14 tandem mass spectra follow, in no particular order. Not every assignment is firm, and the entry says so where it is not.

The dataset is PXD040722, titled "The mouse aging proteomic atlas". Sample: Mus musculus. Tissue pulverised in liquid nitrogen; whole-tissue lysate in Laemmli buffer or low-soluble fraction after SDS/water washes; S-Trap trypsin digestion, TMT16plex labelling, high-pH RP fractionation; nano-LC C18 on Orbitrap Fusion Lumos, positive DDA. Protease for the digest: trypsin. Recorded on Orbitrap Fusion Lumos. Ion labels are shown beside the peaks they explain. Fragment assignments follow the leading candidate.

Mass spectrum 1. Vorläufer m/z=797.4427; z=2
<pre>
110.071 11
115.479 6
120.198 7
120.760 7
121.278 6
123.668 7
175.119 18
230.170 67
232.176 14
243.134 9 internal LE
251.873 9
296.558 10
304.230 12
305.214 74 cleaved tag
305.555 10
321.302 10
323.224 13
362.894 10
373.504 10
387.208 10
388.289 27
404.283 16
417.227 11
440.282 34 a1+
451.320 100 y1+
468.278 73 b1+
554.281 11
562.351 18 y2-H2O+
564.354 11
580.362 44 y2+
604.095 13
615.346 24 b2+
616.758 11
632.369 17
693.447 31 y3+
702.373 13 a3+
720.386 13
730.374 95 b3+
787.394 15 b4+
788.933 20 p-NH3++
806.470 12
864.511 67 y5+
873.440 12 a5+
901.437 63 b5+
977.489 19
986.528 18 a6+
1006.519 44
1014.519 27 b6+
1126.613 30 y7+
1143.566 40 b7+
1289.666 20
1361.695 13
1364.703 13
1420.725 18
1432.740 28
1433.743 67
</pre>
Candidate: [TMTpro]-YFDGNLEK[TMTpro]
Posterior probability: 99%
Matched intensity: 57%; Order not shown by the fragments: none

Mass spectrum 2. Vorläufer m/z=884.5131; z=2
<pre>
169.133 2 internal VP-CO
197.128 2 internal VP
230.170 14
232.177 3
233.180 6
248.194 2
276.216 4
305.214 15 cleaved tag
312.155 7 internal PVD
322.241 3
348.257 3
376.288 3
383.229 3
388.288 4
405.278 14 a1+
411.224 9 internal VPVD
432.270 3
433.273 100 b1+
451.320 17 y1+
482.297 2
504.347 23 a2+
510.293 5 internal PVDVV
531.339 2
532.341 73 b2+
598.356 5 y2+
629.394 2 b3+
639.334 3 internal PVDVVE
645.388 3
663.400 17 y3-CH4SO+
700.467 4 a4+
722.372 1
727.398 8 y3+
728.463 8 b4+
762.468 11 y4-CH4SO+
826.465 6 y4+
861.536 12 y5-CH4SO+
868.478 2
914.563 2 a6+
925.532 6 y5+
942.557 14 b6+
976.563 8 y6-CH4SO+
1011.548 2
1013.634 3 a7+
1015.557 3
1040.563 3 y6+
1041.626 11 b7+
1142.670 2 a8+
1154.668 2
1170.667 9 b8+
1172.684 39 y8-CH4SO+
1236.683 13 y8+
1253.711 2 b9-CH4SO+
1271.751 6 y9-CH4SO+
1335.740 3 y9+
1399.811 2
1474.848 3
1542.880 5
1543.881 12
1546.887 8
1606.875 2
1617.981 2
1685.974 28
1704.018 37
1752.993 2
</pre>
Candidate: [TMTpro]-QVPVDVVEM[Oxidation]K[TMTpro]
Posterior probability: 99%
Matched intensity: 74%; Order not shown by the fragments: none

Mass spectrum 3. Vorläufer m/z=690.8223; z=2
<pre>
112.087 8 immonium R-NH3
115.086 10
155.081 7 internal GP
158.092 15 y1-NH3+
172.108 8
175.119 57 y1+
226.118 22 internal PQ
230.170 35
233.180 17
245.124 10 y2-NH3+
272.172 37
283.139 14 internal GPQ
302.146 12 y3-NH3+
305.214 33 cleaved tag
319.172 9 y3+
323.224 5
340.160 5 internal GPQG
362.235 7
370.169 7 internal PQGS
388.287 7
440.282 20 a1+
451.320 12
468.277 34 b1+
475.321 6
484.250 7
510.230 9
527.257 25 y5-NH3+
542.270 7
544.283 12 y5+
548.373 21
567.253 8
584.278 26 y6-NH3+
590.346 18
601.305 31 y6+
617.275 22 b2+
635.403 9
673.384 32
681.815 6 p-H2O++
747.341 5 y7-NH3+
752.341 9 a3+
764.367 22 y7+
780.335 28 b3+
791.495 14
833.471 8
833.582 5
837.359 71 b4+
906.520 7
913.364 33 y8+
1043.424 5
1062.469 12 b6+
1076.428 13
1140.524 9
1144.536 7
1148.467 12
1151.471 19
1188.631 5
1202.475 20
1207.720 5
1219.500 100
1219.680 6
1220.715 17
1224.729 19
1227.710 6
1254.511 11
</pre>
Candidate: [+304.2071]-YC[+45.9877]YGPQGSR
Posterior probability: 90%

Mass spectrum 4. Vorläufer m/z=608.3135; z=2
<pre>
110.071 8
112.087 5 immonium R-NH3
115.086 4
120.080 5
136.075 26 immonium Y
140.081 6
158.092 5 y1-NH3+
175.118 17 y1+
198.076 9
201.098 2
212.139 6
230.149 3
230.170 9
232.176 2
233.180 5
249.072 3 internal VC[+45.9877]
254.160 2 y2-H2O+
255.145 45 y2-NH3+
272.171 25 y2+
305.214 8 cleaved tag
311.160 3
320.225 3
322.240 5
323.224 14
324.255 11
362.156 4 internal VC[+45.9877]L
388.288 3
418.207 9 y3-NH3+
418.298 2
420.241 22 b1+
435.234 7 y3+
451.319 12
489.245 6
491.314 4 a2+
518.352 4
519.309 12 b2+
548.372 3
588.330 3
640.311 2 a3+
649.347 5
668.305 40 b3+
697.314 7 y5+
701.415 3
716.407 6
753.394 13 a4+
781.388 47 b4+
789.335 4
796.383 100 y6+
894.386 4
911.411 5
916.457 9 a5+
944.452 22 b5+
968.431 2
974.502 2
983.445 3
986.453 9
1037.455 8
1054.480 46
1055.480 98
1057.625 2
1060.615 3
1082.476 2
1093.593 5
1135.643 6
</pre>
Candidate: [+304.2071]-DVC[+45.9877]LYPR
Posterior probability: 90%

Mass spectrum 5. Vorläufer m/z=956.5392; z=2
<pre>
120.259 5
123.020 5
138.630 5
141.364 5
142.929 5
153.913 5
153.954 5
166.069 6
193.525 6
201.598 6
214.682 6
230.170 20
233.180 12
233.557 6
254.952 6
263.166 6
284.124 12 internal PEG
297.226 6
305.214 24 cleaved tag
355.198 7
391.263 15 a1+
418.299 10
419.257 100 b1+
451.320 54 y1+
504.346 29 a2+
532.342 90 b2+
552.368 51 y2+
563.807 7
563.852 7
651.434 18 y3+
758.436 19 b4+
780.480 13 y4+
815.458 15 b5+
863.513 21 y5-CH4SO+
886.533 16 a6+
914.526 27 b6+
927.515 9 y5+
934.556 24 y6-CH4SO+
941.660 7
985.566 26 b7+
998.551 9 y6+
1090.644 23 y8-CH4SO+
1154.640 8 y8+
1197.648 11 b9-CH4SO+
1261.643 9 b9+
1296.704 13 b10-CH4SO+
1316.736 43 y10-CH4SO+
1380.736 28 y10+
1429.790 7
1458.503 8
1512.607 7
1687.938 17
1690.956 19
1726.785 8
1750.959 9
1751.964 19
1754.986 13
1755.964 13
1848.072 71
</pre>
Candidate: [TMTpro]-NLPEGVAM[Oxidation]EVTK[TMTpro]
Posterior probability: 99%
Matched intensity: 67%; Order not shown by the fragments: P3-E4

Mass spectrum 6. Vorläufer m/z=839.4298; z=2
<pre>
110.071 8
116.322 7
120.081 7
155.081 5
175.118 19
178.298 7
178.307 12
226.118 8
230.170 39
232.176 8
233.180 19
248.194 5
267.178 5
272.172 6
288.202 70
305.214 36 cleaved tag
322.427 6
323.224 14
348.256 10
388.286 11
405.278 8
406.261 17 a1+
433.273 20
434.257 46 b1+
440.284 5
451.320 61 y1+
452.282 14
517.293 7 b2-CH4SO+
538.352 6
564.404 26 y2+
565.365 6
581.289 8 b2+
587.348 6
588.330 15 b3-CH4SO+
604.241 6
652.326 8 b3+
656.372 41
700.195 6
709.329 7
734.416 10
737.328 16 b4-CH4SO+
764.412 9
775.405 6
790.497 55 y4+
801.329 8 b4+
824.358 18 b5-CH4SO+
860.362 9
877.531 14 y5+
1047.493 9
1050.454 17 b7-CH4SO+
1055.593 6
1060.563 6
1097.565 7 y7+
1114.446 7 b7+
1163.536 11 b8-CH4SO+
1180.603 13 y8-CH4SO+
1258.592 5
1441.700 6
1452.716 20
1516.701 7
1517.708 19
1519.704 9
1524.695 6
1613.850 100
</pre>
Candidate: [+304.2071]-EM[+15.9949]AC[+45.9877]SPELK[+304.2071]
Posterior probability: 90%

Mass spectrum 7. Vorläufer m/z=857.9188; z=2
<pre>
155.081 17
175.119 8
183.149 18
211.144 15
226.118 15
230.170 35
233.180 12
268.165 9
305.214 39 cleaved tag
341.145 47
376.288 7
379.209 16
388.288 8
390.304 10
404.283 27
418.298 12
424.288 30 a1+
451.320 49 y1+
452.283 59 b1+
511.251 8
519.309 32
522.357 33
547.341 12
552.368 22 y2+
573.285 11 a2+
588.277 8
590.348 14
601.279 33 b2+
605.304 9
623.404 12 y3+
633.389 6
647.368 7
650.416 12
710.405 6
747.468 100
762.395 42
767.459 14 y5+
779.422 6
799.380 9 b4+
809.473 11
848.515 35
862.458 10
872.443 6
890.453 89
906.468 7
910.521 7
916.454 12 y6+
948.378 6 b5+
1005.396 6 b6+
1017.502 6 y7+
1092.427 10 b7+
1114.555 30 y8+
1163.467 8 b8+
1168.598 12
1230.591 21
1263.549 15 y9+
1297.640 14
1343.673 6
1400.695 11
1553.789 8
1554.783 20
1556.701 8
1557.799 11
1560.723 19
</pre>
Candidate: [+304.2071]-FC[+45.9877]PTC[+45.9877]GSATK[+304.2071]
Posterior probability: 90%

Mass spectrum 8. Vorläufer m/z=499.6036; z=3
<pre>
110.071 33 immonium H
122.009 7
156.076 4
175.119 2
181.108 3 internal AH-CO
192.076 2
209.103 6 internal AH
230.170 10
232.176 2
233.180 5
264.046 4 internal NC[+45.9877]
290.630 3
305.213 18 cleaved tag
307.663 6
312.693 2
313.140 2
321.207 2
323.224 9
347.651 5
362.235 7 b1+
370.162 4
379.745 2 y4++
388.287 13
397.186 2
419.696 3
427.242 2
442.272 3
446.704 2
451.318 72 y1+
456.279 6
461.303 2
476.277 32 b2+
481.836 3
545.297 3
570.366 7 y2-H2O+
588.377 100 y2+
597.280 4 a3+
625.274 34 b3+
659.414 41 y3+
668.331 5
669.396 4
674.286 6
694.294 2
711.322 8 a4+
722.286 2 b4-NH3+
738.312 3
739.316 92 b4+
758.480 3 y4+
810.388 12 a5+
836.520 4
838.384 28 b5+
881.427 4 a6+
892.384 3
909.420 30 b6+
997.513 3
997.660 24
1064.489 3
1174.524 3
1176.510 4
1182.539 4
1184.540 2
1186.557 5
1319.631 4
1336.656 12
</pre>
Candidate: [+304.2071]-GNC[+45.9877]NVAHK[+304.2071]
Posterior probability: 90%

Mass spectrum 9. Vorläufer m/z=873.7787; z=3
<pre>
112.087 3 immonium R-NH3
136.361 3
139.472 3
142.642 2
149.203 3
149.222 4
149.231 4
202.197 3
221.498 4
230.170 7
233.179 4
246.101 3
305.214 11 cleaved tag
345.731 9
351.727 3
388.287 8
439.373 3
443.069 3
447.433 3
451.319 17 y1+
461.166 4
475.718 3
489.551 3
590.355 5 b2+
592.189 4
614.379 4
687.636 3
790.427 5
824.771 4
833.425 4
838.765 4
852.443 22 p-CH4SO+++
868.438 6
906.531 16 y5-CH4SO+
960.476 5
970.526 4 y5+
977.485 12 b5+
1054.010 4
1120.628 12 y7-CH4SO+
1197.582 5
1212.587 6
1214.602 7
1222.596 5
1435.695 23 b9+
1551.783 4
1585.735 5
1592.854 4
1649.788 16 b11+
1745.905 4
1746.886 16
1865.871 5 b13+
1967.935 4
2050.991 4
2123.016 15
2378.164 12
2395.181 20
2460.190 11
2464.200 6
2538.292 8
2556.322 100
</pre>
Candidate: [TMTpro]-EREEEPVFDVDSEM[Oxidation]RK[TMTpro]
Posterior probability: 90%
Matched intensity: 29%; Order not shown by the fragments: E1-R2, P6-D9, V10-D11, S12-E13, M14-R15

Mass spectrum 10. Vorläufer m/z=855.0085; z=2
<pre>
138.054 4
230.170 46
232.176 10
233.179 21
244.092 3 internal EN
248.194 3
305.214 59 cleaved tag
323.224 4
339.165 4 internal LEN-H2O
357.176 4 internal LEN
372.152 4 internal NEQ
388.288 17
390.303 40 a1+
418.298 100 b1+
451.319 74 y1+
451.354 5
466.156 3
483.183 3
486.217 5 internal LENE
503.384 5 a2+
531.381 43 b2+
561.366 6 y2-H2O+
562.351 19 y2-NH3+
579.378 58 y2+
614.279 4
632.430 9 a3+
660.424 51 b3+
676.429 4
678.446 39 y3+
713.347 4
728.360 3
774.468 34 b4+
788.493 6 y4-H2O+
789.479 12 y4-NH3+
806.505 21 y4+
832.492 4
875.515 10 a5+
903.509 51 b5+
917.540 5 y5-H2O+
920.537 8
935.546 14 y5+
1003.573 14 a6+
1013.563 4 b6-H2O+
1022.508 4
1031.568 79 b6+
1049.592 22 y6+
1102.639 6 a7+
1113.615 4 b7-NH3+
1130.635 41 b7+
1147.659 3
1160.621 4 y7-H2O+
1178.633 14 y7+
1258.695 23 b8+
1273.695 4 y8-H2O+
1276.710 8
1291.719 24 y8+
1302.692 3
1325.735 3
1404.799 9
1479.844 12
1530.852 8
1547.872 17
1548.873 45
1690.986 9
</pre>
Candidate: [TMTpro]-LLENEQVQK[TMTpro]
Posterior probability: 99%
Matched intensity: 78%; Order not shown by the fragments: none

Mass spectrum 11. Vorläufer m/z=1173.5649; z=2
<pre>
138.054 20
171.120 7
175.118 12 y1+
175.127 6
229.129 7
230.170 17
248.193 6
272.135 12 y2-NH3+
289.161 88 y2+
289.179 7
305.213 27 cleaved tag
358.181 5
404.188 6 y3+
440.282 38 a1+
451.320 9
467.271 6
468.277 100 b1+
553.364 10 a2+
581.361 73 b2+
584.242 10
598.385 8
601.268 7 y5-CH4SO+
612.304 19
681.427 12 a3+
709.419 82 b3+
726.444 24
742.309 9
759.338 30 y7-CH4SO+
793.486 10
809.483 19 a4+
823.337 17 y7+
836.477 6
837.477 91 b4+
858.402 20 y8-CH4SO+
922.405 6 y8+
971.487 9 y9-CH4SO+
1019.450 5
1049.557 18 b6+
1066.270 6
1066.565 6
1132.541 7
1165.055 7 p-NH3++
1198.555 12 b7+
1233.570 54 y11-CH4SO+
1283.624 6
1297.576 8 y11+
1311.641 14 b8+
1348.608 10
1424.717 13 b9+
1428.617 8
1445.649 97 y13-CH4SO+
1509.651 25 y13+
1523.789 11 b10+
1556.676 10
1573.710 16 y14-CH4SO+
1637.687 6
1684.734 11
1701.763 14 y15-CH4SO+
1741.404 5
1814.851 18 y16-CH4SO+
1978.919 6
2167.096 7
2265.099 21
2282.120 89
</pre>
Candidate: [+304.2071]-YLQQPDC[+45.9877]LLVGTNM[+15.9949]DNR
Posterior probability: 90%

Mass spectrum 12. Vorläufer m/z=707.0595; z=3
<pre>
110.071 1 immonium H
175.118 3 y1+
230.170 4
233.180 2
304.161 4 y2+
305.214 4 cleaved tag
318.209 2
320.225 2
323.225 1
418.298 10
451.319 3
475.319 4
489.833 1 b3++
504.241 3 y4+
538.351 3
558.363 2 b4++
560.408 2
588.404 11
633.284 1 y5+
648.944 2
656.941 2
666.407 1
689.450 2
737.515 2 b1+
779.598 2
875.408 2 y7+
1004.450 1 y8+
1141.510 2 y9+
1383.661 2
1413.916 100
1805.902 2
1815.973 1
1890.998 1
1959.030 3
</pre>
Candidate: [TMTpro]-K[TMTpro]IQHELEEAEER
Posterior probability: 45%
Alternative assignments: [TMTpro]-K[TMTpro]LQHELEEAEER, probability 45%
Leucine and isoleucine cannot be told apart here.

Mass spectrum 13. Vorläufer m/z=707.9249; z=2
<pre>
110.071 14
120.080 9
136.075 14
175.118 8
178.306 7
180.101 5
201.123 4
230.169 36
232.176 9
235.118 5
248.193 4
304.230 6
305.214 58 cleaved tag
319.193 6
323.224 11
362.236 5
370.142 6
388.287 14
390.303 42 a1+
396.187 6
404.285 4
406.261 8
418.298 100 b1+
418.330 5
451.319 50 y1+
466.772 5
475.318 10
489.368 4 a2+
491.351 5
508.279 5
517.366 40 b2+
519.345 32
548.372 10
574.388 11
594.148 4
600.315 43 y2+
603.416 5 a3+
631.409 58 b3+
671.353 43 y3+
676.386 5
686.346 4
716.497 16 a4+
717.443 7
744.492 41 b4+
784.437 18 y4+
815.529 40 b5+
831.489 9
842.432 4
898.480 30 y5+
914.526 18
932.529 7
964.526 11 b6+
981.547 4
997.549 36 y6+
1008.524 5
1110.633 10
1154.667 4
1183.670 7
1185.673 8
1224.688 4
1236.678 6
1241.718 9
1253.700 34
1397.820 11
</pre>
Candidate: [+304.2071]-IVNLAC[+45.9877]K[+304.2071]
Posterior probability: 90%

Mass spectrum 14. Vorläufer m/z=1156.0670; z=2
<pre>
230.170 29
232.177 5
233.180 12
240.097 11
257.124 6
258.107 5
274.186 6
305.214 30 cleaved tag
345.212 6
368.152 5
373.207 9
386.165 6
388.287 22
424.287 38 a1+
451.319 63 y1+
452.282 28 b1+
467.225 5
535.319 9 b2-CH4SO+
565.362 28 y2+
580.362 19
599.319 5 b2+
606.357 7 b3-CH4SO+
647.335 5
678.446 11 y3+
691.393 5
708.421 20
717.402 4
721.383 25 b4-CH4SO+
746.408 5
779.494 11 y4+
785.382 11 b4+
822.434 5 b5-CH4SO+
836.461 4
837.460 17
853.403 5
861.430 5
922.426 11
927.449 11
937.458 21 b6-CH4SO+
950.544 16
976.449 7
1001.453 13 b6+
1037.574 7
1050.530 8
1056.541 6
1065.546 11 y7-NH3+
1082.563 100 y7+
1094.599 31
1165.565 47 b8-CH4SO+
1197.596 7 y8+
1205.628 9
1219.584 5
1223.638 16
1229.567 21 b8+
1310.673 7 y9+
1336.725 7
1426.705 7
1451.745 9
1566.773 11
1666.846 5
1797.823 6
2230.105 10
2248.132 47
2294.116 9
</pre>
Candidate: [+304.2071]-FM[+15.9949]ADTDLDPGC[+45.9877]TLNK[+304.2071]
Posterior probability: 90%